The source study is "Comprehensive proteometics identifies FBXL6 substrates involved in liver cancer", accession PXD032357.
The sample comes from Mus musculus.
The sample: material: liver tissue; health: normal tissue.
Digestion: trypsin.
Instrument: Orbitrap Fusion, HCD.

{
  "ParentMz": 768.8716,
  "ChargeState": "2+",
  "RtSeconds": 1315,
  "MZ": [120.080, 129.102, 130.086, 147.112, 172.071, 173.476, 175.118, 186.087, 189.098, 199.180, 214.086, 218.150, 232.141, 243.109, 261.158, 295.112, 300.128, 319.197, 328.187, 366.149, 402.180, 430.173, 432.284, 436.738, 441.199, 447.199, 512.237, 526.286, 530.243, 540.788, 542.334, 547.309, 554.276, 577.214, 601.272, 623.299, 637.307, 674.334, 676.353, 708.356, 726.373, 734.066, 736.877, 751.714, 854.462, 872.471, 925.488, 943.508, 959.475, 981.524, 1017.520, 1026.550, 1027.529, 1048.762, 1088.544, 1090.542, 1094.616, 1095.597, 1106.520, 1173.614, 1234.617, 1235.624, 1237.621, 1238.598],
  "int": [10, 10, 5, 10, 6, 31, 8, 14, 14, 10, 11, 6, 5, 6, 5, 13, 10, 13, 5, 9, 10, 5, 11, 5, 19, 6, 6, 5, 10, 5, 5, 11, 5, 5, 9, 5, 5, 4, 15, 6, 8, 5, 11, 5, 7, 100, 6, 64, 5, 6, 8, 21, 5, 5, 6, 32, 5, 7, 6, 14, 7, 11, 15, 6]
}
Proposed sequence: GGGQFM[Oxidation]APVEDITAK
Reliability: 0.99
Could also be: -
Modified residues: oxidation on M6; Matched intensity: 66%; Bond coverage: 11 of 14; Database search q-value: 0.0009; From protein: Peroxisomal trans-2-enoyl-CoA reductase (Pecr, Q99MZ7); Location: 108-122; Protein's organism: Mus musculus; Measured neutral mass: 1535.729 Da; Peptide ends: one end was not made by the enzyme
Annotation: 147.112 (y1 +K); 218.150 (y2 +A); 319.197 (y3 +T); 432.284 (y4 +I); 547.309 (y5 +D); 676.353 (y6 +E); 872.471 (y8 +PV); 436.738 (y8^2); 943.508 (y9 +A); 1090.542 (y10 +M[Oxidation]); 1237.621 (y11 +F); 172.071 (b3 +GGG); 300.128 (b4 +Q); 447.199 (b5 +F); 129.102 (y1-18); 130.086 (y1-17); 854.462 (y8-18); 925.488 (y9-18); 1026.550 (y10-64); 1173.614 (y11-64); 674.334 (y12-18^2); 430.173 (b5-17); 577.214 (b6-17); 601.272 (b7-64); 736.877 (p-64^2); 186.087 (int(GQ)); 243.109 (int(GGQ)); 295.112 (int(FM[Oxidation])); 366.149 (int(FM[Oxidation]A)); 441.199 (int(PVED)); 120.080 (immonium F)